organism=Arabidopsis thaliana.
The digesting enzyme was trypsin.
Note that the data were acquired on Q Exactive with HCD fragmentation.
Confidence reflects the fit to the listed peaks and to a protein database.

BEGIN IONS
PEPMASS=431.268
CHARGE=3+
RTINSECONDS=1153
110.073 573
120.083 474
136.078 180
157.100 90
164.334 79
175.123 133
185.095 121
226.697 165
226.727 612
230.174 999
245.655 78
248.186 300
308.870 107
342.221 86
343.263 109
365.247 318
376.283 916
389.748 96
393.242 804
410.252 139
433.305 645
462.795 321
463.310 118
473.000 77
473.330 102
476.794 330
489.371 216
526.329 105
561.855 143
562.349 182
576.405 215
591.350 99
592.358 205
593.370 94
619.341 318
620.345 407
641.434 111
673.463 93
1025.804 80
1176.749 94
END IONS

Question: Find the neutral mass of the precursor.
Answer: That works out to 1290.782 Da: (m/z − 1.00728) × 3.

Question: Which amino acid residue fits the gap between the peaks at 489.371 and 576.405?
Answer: The gap comes to 87.034. The residue that fits is serine (S), residue mass 87.032.

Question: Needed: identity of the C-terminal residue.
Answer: Residue: lysine (K).

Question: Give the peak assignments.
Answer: Y immonium 136.078; whole tag 230.174; a1+ 365.247; y1+ 376.283; b1+ 393.242; y2+ 489.371; y3+ 576.405; a3+ 591.350; b3+ 619.341; y4+ 673.463

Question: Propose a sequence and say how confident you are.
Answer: [TMT6plex]-YPEPSLK[TMT6plex]
Assignment confidence: probable
Next best: none